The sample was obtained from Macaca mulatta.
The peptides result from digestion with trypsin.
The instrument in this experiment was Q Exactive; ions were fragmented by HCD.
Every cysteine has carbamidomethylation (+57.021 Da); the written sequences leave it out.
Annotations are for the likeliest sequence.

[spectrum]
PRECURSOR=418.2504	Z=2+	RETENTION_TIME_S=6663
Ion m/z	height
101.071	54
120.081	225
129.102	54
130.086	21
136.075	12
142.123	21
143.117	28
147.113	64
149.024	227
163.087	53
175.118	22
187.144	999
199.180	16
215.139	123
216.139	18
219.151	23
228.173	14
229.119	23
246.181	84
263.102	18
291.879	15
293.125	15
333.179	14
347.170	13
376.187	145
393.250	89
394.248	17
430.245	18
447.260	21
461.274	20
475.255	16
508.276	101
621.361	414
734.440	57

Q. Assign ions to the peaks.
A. 187.144 [a_2]; 621.361 [y_5]; 120.081 [imm F]; 376.187 [internal-IDF]; 215.139 [b_2]; 508.276 [y_4]; 393.250 [y_3]; 246.181 [y_2]; 147.113 [y_1]; 734.440 [y_6]; 129.102 [y_1-H2O]; 229.119 [internal-ID]; 130.086 [y_1-NH3]; 263.102 [internal-DF]; 216.139 [b_2 13C]; 475.255 [internal-IDFV]

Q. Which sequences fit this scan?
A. TLIDFVK [99%]

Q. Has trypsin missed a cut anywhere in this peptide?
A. Count: 0.

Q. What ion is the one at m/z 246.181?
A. Peak m/z 246.181 -> y_2: the last 2 residues (VK), charge 1+.